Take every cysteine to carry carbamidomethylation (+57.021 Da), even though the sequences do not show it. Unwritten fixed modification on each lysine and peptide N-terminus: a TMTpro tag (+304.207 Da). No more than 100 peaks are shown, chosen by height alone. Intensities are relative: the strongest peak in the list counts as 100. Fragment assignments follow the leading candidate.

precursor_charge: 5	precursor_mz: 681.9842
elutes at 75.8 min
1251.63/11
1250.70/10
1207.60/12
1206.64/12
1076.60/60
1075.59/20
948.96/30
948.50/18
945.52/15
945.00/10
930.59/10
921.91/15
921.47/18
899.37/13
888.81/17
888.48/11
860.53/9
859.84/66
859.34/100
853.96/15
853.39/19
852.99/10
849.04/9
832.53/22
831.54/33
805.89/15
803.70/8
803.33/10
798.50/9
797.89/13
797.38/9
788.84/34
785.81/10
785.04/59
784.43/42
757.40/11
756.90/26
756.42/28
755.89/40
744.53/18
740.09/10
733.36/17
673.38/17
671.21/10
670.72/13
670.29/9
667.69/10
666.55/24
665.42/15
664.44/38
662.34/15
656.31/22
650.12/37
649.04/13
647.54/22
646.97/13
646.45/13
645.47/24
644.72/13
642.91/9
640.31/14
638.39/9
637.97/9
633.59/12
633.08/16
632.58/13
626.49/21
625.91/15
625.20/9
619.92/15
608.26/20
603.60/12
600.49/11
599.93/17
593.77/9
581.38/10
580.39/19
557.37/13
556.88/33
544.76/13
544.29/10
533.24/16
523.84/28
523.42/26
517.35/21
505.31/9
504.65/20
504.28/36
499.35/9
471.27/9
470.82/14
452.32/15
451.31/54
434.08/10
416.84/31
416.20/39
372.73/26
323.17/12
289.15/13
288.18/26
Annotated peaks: 451.31 y1, 556.88 y5^2+, 650.12 y6^2+, 755.89 y8^2+, 784.43 y9^2+, 859.34 y19^3+, 517.35 b2, 645.47 b3, 744.53 b4, 831.54 b5, 948.96 b16^2+, 499.35 b2-H2O or y4^2+, 452.32 y1 isotope, 646.45 b3 isotope, 832.53 b5 isotope
Leading candidate: LVQVSPANTNPALTQGPDWN[Deamidated]GGKK (95%)
Mass error: -0.8 ppm
Matched intensity: 25%
Backbone bonds with an ion: 9 of 23
Measured neutral mass: 3404.885 Da
Order not shown by the fragments: L1-V2, P6-Q15, P17-D18, N20-K23

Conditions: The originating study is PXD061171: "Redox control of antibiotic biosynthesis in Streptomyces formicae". The sample was prepared from Streptomyces formicae. Experimental condition: material: whole-cell biomass; medium: SFM agar; time: 5 days growth. The digestion used trypsin. The peptide ions were fragmented by CID; the mass spectrometer was Orbitrap Eclipse. The fragment scans are low resolution (about ±0.5 m/z).